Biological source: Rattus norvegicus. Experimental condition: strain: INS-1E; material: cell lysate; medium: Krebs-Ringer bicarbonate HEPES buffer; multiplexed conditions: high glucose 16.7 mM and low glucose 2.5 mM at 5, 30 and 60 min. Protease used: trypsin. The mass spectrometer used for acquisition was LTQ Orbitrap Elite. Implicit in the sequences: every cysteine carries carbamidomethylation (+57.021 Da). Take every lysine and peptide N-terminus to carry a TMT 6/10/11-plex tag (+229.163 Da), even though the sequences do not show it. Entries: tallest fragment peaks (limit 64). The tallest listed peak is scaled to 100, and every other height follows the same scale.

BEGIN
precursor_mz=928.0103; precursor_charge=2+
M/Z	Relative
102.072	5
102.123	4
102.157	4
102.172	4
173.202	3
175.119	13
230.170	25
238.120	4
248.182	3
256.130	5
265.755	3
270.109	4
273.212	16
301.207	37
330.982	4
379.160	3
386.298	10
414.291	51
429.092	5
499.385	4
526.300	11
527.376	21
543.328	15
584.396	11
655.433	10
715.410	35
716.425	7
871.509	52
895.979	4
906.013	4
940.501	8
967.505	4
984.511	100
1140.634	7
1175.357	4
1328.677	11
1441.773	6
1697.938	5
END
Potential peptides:
1) ALIGATDPGDATPGTIR [confident, 99%]
Modifications: only the fixed ones
Formula: C77[13C]4H136N21[15N]O27
Monoisotopic mass: 1854.0050 Da
Error: +0.6 ppm
Bonds covered: 9 of 16
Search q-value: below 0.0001
Protein: Nucleoside diphosphate kinase (Nme3, Q99NI1)
Protein's organism: Rattus norvegicus
Precursor neutral mass: 1854.006 Da
Stretches of unproven order: T6-D7, P8-D10, A11-T12, P13-I16
Fragment matches: 175.119 y1; 230.170 whole tag; 238.120 internal TPG-H2O; 256.130 internal TPG; 270.109 internal DPG; 273.212 a1; 301.207 b1; 386.298 a2; 414.291 b2; 499.385 a3; 526.300 y5-NH3; 527.376 b3; 543.328 y5; 584.396 b4; 655.433 b5; 715.410 y7; 871.509 b7; 984.511 y10